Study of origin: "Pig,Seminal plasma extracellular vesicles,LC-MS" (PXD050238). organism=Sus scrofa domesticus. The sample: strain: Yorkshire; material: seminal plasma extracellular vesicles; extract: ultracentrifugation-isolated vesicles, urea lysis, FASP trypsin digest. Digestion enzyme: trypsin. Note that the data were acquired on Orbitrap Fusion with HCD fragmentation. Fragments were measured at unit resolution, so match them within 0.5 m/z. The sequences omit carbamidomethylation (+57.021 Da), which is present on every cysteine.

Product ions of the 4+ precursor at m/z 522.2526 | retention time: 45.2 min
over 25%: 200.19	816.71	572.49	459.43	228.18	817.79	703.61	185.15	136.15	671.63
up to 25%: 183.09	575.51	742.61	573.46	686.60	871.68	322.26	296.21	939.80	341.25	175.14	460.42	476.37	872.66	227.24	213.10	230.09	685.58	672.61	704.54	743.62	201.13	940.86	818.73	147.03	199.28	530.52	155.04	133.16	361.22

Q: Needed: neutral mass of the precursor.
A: In daltons, 2084.981, from (m/z − 1.00728) × 4.

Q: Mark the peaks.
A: y4 (572.49), y3 (459.43), a2 (185.15), immonium Y (136.15), y5 (671.63), y6 (742.61), y4 iso1 (573.46), y7 (871.68), y2 (322.26), y1 (175.14), y3 iso1 (460.42), b2 (213.10), y5 iso1 (672.61), y6 iso1 (743.62), y12^3+ (530.52)

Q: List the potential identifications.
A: DPLTAHECYQEAVLHFR 0.99

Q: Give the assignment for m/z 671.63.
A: The identity of the m/z 671.63 peak is y5: the last 5 residues (VLHFR), charge 1+.

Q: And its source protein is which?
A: Legumain (LGMN, A0A0B8RSP0), residues 371 to 387.